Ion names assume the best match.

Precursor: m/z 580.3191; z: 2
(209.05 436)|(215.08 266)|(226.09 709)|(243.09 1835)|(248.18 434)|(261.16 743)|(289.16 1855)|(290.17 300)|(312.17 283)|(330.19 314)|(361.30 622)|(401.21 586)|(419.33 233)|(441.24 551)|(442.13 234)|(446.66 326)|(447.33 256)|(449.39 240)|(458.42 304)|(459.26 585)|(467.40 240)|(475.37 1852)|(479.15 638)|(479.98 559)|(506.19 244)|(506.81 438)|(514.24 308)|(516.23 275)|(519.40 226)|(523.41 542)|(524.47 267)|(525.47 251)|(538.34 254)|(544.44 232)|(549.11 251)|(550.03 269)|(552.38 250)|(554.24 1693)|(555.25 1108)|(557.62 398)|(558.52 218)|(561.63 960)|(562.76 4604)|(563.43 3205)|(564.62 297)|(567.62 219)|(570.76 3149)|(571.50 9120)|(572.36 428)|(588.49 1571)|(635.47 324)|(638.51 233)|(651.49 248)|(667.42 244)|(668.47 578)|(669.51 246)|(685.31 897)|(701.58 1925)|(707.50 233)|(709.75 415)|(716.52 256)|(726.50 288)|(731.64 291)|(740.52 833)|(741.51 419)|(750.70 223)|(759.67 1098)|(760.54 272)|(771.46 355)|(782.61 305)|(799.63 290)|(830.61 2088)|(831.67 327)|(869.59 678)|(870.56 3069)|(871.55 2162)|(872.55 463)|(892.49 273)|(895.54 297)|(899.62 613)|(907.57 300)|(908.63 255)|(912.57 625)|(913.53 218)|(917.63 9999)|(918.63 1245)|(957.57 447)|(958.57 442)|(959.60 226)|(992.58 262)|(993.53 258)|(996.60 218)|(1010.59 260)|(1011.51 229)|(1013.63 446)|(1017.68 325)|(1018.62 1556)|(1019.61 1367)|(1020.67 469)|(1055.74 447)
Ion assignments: 917.63 is y8+ | 571.50 is p-H2O++ | 830.61 is y7+ | 701.58 is y6+ | 475.37 is y4+ | 243.09 is b2+ | 554.24 is b5-H2O+ | 588.49 is y5+ | 918.63 is y8+ iso1 | 685.31 is b6+ | 226.09 is b2-NH3+ | 912.57 is b8+ | 361.30 is y3+ | 899.62 is y8-H2O+ | 459.26 is b4+ | 668.47 is b6-NH3+ | 441.24 is b4-H2O+ | 1013.63 is b9+ | 248.18 is y2+ | 831.67 is y7+ iso1 | 330.19 is b3+ | 895.54 is b8-NH3+ | 312.17 is b3-H2O+ | 669.51 is b6-NH3+ iso1 | 667.42 is b6-H2O+ | 913.53 is b8+ iso1 | 996.60 is b9-NH3+
ID: NQSEILNLTK
Reliability: near certain, 99%
Alternative assignments: nothing close
Modifications: none | Precursor error: -0.7 ppm | Share of listed intensity explained: 47% | Backbone bonds with an ion: 8 of 9 | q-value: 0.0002 | Species: Clostridioides difficile

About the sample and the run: Species of origin: Clostridioides difficile 630. The sample: strain: 630Δerm; material: cells; extract: cytosolic protein fraction; medium: brain heart infusion (BHI) complex medium; time: late exponential phase; internal standard: 15N-labelled cells grown on 15N-CDCM. The enzyme used for digestion was trypsin. Spectra from LTQ Orbitrap Velos, fragmentation method CID. Fragments were measured at unit resolution, so match them within 0.5 m/z.